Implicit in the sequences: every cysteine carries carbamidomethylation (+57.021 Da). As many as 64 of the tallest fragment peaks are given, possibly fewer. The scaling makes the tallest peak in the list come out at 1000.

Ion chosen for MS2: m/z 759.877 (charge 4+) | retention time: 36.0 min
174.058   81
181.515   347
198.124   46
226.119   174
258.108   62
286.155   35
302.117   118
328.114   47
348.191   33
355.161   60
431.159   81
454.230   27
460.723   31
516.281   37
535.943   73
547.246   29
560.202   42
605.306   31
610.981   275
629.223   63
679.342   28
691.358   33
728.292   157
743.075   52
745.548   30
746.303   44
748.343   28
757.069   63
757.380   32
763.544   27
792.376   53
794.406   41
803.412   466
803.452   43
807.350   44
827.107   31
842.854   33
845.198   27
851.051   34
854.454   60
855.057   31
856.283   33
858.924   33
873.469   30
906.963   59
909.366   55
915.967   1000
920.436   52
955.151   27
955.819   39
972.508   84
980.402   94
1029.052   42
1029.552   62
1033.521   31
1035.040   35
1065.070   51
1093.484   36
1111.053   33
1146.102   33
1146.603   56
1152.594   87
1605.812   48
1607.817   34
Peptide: [+42.0106]-MQEESVYALIPQPQEVPQRPAMHTSK, probability 0.90
Backbone bonds with an ion: 11 of 25
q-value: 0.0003
From protein: Uncharacterized protein (CHLRE_09g393954v5, A8J098)
Location: 1-26
Protein's organism: Chlamydomonas reinhardtii
Residues whose order the peaks leave open: S5-V6, P11-Q12, P13-V16, P17-K26
Marked peaks:
1152.594 → y10
1605.812 → y14
803.412 → y14(2+)
535.943 → y14(3+)
915.967 → y16(2+)
610.981 → y16(3+)
972.508 → y17(2+)
1029.052 → y18(2+)
1146.102 → y20(2+)
955.151 → y25(3+)
174.058 → b1
302.117 → b2
431.159 → b3
560.202 → b4
746.303 → b6
909.366 → b7
980.402 → b8
1093.484 → b9
794.406 → y14-H2O(2+)
858.924 → y15-NH3(2+)
906.963 → y16-H2O(2+)
629.223 → b5-H2O
728.292 → b6-H2O
198.124 → int(PQ-CO)
226.119 → int(PQ)
258.108 → int(QE)
348.191 → int(YAL)
355.161 → int(PQE)
454.230 → int(PQEV)
679.342 → int(PQPQEV)
1029.552 → y18(2+) M+1
1146.603 → y20(2+) M+1

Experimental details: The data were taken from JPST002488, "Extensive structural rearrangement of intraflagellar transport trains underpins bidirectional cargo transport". The material is from Chlamydomonas reinhardtii. Conditions of this sample: strain: CC-4422 (dhc1b-3, mt+); genotype: dhc1b-3 temperature-sensitive dynein-2 heavy chain mutant; material: cilia; treatment: 34 °C for 10 hours, in situ DSSO cross-linking; medium: Tris-acetate-phosphate (TAP); extract: DSSO cross-linked peptides, size exclusion chromatography fraction; fraction: SEC B2. Protein digestion was performed with trypsin. Acquired on Orbitrap Eclipse.